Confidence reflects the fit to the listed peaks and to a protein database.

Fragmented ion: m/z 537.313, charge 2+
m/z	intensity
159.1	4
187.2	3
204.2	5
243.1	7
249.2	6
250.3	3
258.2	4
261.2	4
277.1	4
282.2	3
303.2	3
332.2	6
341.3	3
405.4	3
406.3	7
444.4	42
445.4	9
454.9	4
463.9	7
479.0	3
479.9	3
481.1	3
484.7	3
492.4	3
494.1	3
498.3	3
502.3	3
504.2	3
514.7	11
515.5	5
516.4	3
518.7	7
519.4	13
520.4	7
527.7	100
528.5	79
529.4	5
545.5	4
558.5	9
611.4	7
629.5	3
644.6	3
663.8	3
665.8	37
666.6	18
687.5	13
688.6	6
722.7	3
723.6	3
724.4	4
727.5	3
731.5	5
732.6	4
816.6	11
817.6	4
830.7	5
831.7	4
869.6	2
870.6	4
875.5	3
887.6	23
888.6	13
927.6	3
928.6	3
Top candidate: SVAEEIIK(cam)K
Chance of being right: 80%
Runners-up: SVAEEIIKK(cam) 5%
The doubt is over which residue is modified.
Neutral mass: 1072.611 Da
Fragment matches (top candidate): y2 +K(cam)K 332.2, y3 +I 445.4, y4 +I 558.5, y5 +E 687.5, y6 +E 816.6, y7 +A 887.6, y7(2+) 444.4, b2 +SV 187.2, b3 +A 258.2, b5 +EE 516.4, b6 +I 629.5, b8 +IK(cam) 927.6, y7-H2O 869.6, y7-NH3 870.6, b5-H2O 498.3, b6-H2O 611.4, b7-H2O 724.4, a2 159.1, y5+i 688.6, y6+i 817.6, y7+i 888.6

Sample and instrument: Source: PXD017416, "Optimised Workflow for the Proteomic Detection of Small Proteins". Derived from Bacillus subtilis subsp. subtilis str. 168. The sample: strain: 168 trp+; material: cells (intracellular proteins); extract: Lys-C digest; method: LTQ Orbitrap Elite, CID. Acquired with CID fragmentation. Expect fragment mass errors of up to 0.5 m/z.